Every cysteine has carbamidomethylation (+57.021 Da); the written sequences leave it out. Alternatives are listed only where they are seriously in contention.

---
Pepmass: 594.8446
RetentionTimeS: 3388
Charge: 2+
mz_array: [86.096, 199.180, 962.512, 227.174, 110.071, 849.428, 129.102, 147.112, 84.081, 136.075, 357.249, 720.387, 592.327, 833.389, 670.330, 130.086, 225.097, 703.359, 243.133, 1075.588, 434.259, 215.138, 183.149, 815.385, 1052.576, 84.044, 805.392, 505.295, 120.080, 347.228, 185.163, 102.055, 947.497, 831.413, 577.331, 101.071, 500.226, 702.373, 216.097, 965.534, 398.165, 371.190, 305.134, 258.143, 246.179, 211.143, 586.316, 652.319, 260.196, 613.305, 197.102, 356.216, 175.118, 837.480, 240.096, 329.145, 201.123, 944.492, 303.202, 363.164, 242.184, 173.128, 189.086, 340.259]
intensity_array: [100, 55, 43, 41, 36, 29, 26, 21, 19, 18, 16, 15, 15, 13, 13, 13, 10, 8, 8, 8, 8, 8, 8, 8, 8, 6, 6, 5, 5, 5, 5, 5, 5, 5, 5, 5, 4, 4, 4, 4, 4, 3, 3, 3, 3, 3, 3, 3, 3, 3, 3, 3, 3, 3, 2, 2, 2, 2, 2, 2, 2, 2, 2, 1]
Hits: {"ILLEQSASTVK": "very high, 99%"}
Chemical formula: C52H93N13O18
Theoretical neutral mass: 1187.6762 Da
Intensity explained: 70%
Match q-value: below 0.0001
Species: Mytilus edulis
Explained peaks: 147.112 (y1), 246.179 (y2), 347.228 (y3), 434.259 (y4), 505.295 (y5), 592.327 (y6), 720.387 (y7), 849.428 (y8), 962.512 (y9), 1075.588 (y10), 227.174 (b2), 340.259 (b3), 129.102 (y1-H2O), 130.086 (y1-NH3), 702.373 (y7-H2O), 703.359 (y7-NH3), 831.413 (y8-H2O), 944.492 (y9-H2O), 199.180 (a2), 173.128 (internal TV-CO), 189.086 (internal ST), 201.123 (internal TV), 215.138 (internal LE-CO), 216.097 (internal QS), 243.133 (internal LE), 356.216 (internal LLE), 371.190 (internal LEQ), 84.044 (immonium E-H2O), 84.081 (immonium K-NH3), 86.096 (immonium L/I), 101.071 (immonium Q), 102.055 (immonium E)
Likely co-fragmented peptide: HSQFIGYPIK [z=2] - 225.097 (b2), 260.196 (y2), 357.249 (y3), 500.226 (b4), 577.331 (y5), 613.305 (b5), 670.330 (b6), 833.389 (b7), 837.480 (y7), 1052.576 (y9)

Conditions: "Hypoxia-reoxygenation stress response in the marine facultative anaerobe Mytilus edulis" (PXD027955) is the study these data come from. The sample derives from Mytilus edulis. The enzyme used for digestion was trypsin. Spectrometer: Q Exactive.